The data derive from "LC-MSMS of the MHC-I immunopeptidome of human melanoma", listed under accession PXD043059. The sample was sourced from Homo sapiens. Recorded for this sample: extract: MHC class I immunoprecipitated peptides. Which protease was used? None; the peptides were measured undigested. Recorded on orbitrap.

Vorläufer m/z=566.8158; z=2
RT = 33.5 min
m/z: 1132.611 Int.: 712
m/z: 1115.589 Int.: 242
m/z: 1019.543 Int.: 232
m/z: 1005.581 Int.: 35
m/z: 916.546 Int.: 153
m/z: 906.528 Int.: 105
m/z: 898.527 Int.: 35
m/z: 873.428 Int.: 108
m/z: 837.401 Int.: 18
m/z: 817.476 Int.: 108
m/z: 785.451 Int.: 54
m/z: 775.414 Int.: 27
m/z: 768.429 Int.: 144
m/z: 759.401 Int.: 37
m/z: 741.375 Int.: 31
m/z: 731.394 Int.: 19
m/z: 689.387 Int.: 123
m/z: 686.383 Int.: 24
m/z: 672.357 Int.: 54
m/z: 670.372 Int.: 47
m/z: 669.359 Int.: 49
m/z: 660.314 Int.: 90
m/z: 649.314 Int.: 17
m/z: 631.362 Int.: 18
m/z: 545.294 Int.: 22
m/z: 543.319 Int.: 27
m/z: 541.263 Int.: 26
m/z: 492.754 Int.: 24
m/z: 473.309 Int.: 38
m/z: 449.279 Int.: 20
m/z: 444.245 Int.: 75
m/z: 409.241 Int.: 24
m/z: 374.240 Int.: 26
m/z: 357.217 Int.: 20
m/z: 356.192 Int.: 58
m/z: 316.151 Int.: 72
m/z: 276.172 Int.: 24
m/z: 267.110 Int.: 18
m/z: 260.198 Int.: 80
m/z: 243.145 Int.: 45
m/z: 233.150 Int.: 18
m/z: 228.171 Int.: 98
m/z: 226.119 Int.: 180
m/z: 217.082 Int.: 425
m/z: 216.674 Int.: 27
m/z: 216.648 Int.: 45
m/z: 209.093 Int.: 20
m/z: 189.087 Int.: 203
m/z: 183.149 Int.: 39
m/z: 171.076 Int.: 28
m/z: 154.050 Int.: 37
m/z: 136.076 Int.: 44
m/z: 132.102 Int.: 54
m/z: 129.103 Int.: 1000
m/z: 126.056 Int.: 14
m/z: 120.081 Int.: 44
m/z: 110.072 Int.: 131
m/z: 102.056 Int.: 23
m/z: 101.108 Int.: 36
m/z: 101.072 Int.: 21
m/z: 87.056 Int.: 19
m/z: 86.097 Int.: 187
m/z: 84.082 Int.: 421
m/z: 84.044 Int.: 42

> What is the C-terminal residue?
L/I, that is, leucine or isoleucine.

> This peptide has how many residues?
A total of 10 residues.

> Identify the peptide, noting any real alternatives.
SEVKTDVNKI
Confidence in the match: 0.99

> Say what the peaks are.
- b2, 217.082
- imm K-NH3, 84.082
- a2, 189.087
- imm L/I, 86.097
- y8, 916.546
- y6, 689.387
- b8, 873.428
- y7, 817.476
- b6, 660.314
- y2, 260.198
- b4, 444.245
- b3, 316.151
- y6-NH3, 672.357
- y1, 132.102
- imm E-H2O, 84.044
- y4, 473.309
- imm K, 101.108
- y8-H2O, 898.527
- b7-H2O, 741.375
- y3, 374.240
- b9-NH3++, 492.754
- y7++, 409.241
- imm E, 102.056
- b5, 545.294
- y3-NH3, 357.217
- imm N, 87.056

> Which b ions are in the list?
b2, b3, b4, b5, b6 and b8.

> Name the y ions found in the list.
y1, y2, y3, y4, y6, y7 and y8.